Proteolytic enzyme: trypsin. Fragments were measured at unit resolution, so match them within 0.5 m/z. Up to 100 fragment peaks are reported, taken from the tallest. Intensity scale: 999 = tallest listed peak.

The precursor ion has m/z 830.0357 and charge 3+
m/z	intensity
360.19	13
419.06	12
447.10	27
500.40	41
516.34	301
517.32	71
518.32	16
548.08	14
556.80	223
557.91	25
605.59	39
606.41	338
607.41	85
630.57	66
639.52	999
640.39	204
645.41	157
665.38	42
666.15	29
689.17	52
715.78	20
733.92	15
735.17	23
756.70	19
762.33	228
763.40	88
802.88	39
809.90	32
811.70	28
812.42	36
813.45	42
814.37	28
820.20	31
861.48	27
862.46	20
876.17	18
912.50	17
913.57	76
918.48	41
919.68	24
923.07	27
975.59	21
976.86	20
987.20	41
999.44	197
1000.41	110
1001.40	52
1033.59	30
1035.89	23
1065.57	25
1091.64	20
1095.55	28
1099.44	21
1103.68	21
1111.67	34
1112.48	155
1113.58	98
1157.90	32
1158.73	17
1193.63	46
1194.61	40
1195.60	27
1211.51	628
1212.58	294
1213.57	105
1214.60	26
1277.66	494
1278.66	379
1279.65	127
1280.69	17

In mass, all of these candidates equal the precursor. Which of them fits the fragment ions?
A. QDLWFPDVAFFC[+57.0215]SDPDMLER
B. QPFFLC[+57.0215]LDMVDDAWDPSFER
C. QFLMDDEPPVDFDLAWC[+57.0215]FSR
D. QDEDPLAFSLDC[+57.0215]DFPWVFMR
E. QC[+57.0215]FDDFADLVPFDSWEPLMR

Selected: E, QC[+57.0215]FDDFADLVPFDSWEPLMR. The matched b and y ions number 2 for A, 1 for B, 2 for C, 1 for D and 14 for E.

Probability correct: 0.99
Peak labels:
y10++ 639.52
b10 1211.51
y10 1277.66
y10 13C 1278.66
b10++ 606.41
y4 516.34
b10 13C 1212.58
b9++ 556.80
b8 999.44
y5 645.41
b9 1112.48
b8 13C 1000.41
b9 13C 1113.58
y7 918.48
y13++ 802.88
y8 1033.59
b9-NH3 1095.55
y7 13C 919.68